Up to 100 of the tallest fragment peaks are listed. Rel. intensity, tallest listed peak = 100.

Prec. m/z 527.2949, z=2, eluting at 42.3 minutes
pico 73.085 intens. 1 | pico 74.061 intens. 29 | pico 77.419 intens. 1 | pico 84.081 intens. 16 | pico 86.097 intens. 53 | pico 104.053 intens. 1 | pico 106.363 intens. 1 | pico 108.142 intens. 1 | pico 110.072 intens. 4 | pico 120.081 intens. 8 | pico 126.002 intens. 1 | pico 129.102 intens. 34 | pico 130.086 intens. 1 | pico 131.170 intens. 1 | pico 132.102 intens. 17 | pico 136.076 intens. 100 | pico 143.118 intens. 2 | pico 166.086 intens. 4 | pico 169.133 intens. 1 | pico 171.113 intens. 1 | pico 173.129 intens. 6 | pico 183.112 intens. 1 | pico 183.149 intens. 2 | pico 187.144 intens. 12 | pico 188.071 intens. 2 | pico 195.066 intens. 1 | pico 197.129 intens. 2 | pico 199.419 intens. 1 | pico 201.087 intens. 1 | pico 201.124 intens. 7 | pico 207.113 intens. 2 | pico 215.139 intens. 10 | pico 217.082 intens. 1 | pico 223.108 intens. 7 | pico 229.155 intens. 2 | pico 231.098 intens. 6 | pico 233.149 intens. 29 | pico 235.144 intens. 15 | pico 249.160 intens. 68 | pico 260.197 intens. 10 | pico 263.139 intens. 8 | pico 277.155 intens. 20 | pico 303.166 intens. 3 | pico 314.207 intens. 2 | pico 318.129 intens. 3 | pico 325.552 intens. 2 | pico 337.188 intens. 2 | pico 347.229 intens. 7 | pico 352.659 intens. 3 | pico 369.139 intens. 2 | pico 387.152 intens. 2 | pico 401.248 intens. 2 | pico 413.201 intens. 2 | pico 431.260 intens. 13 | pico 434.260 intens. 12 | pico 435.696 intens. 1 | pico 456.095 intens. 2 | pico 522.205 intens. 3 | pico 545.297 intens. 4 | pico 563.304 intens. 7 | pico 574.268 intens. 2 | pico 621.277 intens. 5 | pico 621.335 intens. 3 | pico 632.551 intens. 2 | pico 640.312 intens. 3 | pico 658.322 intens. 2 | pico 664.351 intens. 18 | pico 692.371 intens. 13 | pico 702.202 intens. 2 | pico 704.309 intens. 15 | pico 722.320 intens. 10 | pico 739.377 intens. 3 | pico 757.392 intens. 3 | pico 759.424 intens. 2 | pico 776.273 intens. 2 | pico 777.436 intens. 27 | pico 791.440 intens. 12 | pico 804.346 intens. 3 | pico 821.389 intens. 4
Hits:
  YLLTESSKL (prob. 0.99)
Mods: none; Explained intensity: 62%; Species: Homo sapiens; Precursor neutral mass: 1052.575 Da; Residues whose order the peaks leave open: Y1-L2
Ions assigned: 132.102 y1; 260.197 y2; 347.229 y3; 434.260 y4; 563.304 y5; 664.351 y6; 777.436 y7; 277.155 b2; 545.297 y5-18; 759.424 y7-18; 249.160 a2; 187.144 LT-28 internal; 197.129 LT-18 internal; 215.139 LT internal; 217.082 ES internal; 231.098 TE internal; 303.166 SSK internal; 318.129 TES internal; 74.061 imm(T); 84.081 imm(K-17); 86.097 imm(L/I); 136.076 imm(Y)

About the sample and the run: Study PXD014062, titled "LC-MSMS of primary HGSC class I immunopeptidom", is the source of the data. Organism(s): Homo sapiens. Sample details: material: ovarian tumor tissue; clinical group: high-grade serous ovarian carcinoma; extract: MHC class I immunoprecipitated peptides (W6/32). No protease was used to prepare these peptides. Spectra were acquired on Q Exactive HF.